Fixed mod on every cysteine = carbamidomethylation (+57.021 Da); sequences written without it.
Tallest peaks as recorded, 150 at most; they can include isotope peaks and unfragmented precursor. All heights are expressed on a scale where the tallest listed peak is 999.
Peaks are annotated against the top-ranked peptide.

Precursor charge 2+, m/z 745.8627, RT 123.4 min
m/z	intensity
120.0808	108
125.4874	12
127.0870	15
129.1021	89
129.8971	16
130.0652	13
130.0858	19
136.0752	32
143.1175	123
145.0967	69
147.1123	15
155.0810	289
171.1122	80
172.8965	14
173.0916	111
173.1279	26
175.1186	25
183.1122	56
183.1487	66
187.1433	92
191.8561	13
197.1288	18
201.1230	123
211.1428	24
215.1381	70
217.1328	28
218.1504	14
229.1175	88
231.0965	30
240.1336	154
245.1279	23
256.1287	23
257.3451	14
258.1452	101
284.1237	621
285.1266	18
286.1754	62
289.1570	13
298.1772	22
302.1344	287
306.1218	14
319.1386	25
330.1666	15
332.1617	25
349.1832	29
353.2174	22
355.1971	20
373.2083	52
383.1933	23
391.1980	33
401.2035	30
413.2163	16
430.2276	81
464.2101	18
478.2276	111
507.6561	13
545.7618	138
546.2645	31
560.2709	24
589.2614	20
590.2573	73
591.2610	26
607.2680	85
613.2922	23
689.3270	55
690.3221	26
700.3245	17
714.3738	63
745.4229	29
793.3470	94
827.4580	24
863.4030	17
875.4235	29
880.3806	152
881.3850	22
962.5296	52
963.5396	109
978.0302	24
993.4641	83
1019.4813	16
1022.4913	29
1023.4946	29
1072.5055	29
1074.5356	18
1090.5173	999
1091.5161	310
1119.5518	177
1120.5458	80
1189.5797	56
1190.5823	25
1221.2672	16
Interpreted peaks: 147.1123: y1, 391.1980: y3, 478.2276: y4, 607.2680: y5, 793.3470: y6, 880.3806: y7, 993.4641: y8, 1090.5173: y9, 545.7618: y9^2, 1189.5797: y10, 173.0916: b2, 302.1344: b3, 401.2035: b4, 129.1021: y1-18, 130.0858: y1-17, 589.2614: y5-18, 1072.5055: y9-18, 155.0810: b2-18, 284.1237: b3-18, 383.1933: b4-18, 145.0967: a2, 373.2083: a4, 173.1279: int(LS-28), 183.1122: int(LS-18), 183.1487: int(PL-28), 197.1288: int(VP), 201.1230: int(LS), 211.1428: int(PL), 229.1175: int(EV), 231.0965: int(TE), 298.1772: int(PLS), 330.1666: int(TEV), 613.2922: int(PLSWE), 700.3245: int(PLSWES), 120.0808: imm(F), 285.1266: b3-18 isotope, 546.2645: y9^2 isotope, 881.3850: y7 isotope, 1091.5161: y9 isotope, 1190.5823: y10 isotope
Peptide: ATEVPLSWESFN[Ammonia-loss]K
Confidence: 75%

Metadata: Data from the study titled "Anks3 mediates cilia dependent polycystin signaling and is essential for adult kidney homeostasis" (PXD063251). Sample source (organism): Mus musculus. Proteolysis was carried out with trypsin. Data were collected on Q Exactive Plus.